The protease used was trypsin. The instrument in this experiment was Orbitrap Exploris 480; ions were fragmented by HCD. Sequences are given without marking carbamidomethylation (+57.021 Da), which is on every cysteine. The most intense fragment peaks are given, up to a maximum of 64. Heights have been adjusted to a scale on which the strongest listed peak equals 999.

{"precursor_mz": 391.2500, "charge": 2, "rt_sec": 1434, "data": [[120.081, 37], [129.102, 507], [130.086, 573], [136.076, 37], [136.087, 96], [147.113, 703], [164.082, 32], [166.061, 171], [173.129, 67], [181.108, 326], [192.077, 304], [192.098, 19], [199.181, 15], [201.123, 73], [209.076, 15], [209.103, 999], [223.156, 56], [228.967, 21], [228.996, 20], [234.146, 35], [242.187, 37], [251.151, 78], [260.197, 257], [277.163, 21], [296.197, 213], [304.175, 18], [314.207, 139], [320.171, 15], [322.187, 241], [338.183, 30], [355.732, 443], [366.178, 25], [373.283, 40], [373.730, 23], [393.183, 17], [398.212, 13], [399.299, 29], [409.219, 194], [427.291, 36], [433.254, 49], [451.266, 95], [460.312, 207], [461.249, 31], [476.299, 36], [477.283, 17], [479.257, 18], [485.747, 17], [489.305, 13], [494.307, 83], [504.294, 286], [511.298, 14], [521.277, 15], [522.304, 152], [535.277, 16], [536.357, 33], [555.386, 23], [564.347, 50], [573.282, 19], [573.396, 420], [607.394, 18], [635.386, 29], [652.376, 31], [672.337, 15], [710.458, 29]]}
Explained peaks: 147.113 is y1, 260.197 is y2, 373.283 is y3, 460.312 is y4, 573.396 is y5, 710.458 is y6, 355.732 is y6++, 209.103 is b2, 322.187 is b3, 409.219 is b4, 522.304 is b5, 635.386 is b6, 129.102 is y1-H2O, 130.086 is y1-NH3, 242.187 is y2-H2O, 555.386 is y5-H2O, 304.175 is b3-H2O, 504.294 is b5-H2O, 181.108 is a2, 494.307 is a5, 607.394 is a6, 173.129 is IS-CO internal, 201.123 is IS internal, 223.156 is HI-CO internal, 251.151 is HI internal, 296.197 is ISL-H2O internal, 314.207 is ISL internal, 320.171 is HIS-H2O internal, 338.183 is HIS internal, 427.291 is ISLI internal, 451.266 is HISL internal
Best hit: AHISLIK (near certain)
Molecular formula: C36H64N10O9 | Monoisotopic mass: 780.4858 Da | Precursor error: -0.4 ppm | Explained intensity: 83% | Cleavages seen: 6 of 6 | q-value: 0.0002 | Precursor neutral mass: 780.485 Da